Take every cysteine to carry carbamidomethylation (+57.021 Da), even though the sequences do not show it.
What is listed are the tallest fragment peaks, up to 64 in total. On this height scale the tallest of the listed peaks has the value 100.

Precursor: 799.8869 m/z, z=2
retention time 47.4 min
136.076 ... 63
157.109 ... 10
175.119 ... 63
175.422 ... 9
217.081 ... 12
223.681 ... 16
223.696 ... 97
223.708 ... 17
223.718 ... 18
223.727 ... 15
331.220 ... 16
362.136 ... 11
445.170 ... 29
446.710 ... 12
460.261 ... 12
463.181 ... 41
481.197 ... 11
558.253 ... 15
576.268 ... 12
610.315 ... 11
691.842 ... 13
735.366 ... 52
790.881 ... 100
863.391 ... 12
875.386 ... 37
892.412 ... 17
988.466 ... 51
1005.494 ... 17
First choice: ESYTILSSEEERR
Confidence in the match: high
Chemical formula: C66H107N19O27
Backbone bonds with an ion: 9 of 12
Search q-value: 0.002
Protein's organism: Cajanus cajan
Observed mass: 1597.759 Da
Residues whose order the peaks leave open: S7-E10
Ion assignments: 175.12 [y1], 331.22 [y2], 460.26 [y3], 892.41 [y7], 446.71 [y7^2], 1005.49 [y8], 610.32 [y10^2], 691.84 [y11^2], 735.37 [y12^2], 217.08 [b2], 481.20 [b4], 157.11 [y1-H2O], 875.39 [y7-NH3], 988.47 [y8-NH3], 362.14 [b3-H2O], 463.18 [b4-H2O], 576.27 [b5-H2O], 790.88 [precursor-H2O^2], 136.08 [Imm-Y]

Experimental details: The sample originates from Cajanus cajan. Leaf protein extraction, FASP digestion with trypsin, C18 stage-tip cleanup, LC-MS/MS on Q Exactive HF. The proteins had been digested by trypsin. The instrument used was Q Exactive HF.